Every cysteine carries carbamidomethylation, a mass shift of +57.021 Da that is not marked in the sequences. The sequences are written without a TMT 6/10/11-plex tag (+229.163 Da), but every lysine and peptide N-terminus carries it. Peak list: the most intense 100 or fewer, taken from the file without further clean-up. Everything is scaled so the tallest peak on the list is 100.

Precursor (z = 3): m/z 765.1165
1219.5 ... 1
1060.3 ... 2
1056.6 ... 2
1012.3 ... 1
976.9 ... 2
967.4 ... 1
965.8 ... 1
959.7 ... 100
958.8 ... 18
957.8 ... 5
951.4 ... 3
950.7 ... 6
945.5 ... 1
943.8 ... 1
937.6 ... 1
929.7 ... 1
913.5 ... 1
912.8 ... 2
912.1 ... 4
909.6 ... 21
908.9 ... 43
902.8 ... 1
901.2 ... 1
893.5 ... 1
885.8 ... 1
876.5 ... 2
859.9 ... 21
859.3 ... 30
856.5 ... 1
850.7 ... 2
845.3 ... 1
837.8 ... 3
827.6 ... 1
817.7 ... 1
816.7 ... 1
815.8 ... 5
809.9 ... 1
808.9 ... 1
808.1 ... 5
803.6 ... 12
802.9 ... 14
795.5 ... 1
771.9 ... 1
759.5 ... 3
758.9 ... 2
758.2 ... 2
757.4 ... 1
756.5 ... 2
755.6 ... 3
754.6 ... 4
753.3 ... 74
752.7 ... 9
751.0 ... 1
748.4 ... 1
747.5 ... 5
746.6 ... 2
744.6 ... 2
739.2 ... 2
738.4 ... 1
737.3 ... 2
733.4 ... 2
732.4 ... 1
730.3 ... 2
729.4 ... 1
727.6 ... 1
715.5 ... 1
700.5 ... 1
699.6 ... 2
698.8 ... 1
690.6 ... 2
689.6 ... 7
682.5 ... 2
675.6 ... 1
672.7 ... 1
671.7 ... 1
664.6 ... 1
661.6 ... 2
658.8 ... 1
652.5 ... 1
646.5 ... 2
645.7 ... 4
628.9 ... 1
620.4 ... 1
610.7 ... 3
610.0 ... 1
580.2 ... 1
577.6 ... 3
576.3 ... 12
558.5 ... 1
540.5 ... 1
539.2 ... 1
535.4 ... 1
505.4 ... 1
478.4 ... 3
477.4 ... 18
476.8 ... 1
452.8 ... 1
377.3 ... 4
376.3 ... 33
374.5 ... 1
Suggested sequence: IGDVLESIYASNLIVTK
Match confidence: 90%
Formula: C99[13C]8H179N21[15N]2O31; Monoisotopic mass: 2292.3346 Da; Matched intensity: 50%; Bonds covered: 6 of 16; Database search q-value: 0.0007; From protein: Nucleoside diphosphate kinase homolog 7 (NME7, A0A671UZ62); Order not fixed by the main ion series: I1-I8, Y9-N12
What each peak is:
376.3  y1
477.4  y2
576.3  y3
689.6  y4
1056.6  b8
746.6  b12^2
802.9  b13^2
859.3  b14^2
908.9  b15^2
959.7  b16^2
850.7  b14-H2O^2
950.7  b16-H2O^2
699.6  a5
377.3  y1 iso1
478.4  y2 iso1
690.6  y4 iso1

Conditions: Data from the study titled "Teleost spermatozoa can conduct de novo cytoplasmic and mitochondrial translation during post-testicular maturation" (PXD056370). Species of origin: Sparus aurata. The proteins were cleaved with trypsin. Fragmentation used: CID. MS2 resolution: low (0.5 m/z tolerance).